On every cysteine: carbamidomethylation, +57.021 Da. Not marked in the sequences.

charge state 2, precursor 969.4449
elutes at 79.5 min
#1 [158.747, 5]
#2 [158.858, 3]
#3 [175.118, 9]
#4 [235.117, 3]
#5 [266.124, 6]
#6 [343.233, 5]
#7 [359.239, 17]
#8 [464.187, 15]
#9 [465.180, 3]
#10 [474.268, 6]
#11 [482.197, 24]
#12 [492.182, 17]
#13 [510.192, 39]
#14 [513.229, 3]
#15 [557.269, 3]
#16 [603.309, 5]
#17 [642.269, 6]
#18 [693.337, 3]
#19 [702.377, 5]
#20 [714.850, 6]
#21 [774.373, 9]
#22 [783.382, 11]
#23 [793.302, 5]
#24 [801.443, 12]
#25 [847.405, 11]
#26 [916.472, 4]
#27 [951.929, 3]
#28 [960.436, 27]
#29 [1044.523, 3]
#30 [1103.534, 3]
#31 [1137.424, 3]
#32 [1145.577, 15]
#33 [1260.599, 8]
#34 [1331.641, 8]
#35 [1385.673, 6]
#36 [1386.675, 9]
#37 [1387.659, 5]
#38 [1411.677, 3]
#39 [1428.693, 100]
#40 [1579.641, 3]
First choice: EDGAHPADTQDVVEDALR
Assignment confidence: firm
Monoisotopic mass: 1936.8763 Da | Explained intensity: 83% | Cleavages seen: 14 of 17 | Protein match: Thioredoxin-related transmembrane protein 4 (Tmx4, Q8C0L0) | Residues: 307-324 | Precursor neutral mass: 1936.875 Da
Fragment assignments: [(175.118, "y1"), (359.239, "y3"), (474.268, "y4"), (603.309, "y5"), (702.377, "y6"), (801.443, "y7"), (916.472, "y8"), (1044.523, "y9"), (1145.577, "y10"), (1260.599, "y11"), (1331.641, "y12"), (1428.693, "y13"), (714.850, "y13²⁺"), (783.382, "y14²⁺"), (847.405, "y16²⁺"), (510.192, "b5"), (793.302, "b8"), (1579.641, "b15"), (1411.677, "y13-NH3"), (774.373, "y14-H2O²⁺"), (492.182, "b5-H2O"), (482.197, "a5"), (960.436, "parent-H2O²⁺"), (235.117, "internal HP"), (266.124, "internal GAH"), (513.229, "internal PADTQ")]

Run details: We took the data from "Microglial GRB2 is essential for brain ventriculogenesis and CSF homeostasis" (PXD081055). Sample species: Mus musculus. Conditions of this sample: material: whole brain; genotype: wild type (Grb2 fl/fl control). For digestion, trypsin was used. MS instrument: Q Exactive Plus | fragmentation: HCD.